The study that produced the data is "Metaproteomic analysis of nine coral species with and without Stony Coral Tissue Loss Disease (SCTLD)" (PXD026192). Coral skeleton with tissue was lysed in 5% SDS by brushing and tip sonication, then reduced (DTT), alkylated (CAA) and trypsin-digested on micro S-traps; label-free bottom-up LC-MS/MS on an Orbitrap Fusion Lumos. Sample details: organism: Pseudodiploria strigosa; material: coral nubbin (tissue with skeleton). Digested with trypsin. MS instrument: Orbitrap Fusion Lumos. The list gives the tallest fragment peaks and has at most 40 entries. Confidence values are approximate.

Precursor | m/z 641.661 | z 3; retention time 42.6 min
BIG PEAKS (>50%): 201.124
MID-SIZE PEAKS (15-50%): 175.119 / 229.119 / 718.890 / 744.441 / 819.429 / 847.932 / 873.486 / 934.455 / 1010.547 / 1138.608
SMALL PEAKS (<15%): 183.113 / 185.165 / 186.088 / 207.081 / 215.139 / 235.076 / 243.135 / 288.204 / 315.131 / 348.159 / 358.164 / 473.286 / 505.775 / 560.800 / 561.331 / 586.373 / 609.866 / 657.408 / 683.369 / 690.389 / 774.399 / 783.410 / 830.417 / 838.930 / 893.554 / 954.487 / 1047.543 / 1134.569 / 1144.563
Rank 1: DLEEANIQHESALANLR
Match probability: 0.99
Other candidates: nothing close
PTMs: none
Backbone bonds with an ion: 13 of 16
Neutral mass: 1921.961 Da
Residues the ladder does not order: D1-L2, N6-I7, A14-N15
Peak identities: {"y1": 175.12, "y2": 288.20, "y4": 473.29, "y5": 586.37, "y6": 657.41, "y7": 744.44, "y8": 873.49, "y9": 1010.55, "y9 2+": 505.78, "y10": 1138.61, "y12 2+": 683.37, "y13 2+": 718.89, "y14 2+": 783.41, "y15 2+": 847.93, "b2": 229.12, "b3": 358.16, "y10-H2O 2+": 560.80, "y14-H2O 2+": 774.40, "y15-H2O 2+": 838.93, "a2": 201.12, "internal AN": 186.09, "internal LE-CO": 215.14, "internal LE": 243.14, "internal EAN": 315.13}